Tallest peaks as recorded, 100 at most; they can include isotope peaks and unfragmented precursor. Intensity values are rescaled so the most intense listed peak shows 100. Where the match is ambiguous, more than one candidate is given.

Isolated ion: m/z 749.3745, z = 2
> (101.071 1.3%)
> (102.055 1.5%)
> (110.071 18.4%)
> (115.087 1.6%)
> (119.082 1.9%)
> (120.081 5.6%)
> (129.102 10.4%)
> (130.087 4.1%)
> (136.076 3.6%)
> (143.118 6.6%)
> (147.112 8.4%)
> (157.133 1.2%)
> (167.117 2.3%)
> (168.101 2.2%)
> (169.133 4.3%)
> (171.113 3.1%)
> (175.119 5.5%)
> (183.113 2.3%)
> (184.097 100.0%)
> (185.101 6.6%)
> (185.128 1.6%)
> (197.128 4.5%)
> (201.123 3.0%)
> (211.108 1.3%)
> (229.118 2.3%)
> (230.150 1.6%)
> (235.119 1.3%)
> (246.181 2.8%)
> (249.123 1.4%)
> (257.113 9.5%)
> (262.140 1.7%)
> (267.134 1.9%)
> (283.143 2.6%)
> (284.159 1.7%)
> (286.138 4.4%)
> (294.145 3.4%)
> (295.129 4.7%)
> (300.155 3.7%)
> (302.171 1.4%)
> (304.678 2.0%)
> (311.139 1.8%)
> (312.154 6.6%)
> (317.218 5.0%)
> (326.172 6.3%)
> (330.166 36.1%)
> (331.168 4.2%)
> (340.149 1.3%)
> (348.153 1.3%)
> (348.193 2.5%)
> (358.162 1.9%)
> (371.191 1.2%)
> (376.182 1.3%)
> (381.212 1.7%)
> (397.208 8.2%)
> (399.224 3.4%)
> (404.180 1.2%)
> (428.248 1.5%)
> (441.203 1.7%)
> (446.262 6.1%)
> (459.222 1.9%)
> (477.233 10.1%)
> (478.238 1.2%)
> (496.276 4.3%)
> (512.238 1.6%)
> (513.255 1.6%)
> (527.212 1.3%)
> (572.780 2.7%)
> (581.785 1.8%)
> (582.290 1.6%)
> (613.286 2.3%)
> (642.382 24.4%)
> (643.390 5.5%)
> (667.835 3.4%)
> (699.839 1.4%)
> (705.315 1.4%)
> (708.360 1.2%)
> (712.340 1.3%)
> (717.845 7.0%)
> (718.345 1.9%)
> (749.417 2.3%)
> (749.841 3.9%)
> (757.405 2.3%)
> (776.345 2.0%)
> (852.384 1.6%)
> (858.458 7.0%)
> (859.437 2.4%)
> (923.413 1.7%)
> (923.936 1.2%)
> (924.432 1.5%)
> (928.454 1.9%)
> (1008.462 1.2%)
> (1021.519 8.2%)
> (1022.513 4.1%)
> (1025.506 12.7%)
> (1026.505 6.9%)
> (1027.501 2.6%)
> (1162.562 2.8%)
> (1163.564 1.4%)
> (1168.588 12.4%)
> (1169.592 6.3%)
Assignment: TK[Succinyl]FYTDPVEAVK (prob. 90%)
Elemental formula: C69H104N14O23
Calculated monoisotopic mass: 1496.7399 Da
Precursor error: -3.6 ppm
Share of listed intensity explained: 40%
From protein: Succinyl-CoA:3-ketoacid coenzyme A transferase 1, mitochondrial (Oxct1, Q9D0K2)
Species: Mus musculus
Observed mass: 1496.734 Da
Termini: one end was not made by the enzyme
Residues whose order the peaks leave open: T1-K2, P7-V8
Peaks accounted for:
102.06: immonium E
120.08: immonium F
129.10: y1-H2O
130.09: y1-NH3
136.08: immonium Y
147.11: y1
246.18: y2
300.16: int. VEA
302.17: a2
312.15: b2-H2O
317.22: y3
326.17: int. PVE
330.17: b2
331.17: b2 iso1
397.21: int. PVEA
399.22: int. VEAV
428.25: y4-H2O
446.26: y4
459.22: b3-H2O
477.23: b3
478.24: b3 iso1
496.28: int. PVEAV
527.21: int. FYTD
642.38: y6
643.39: y6 iso1
757.41: y7
858.46: y8
1021.52: y9
1168.59: y10
1169.59: y10 iso1

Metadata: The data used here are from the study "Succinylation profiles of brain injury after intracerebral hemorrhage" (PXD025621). The analysed material came from Mus musculus. Recorded for this sample: strain: C57BL/6; material: brain tissue; treatment: sham (saline injection); time: 3 days after surgery; extract: succinyllysine-enriched peptides. Protease: trypsin. The peptide ions were fragmented by HCD; the mass spectrometer was Q Exactive HF.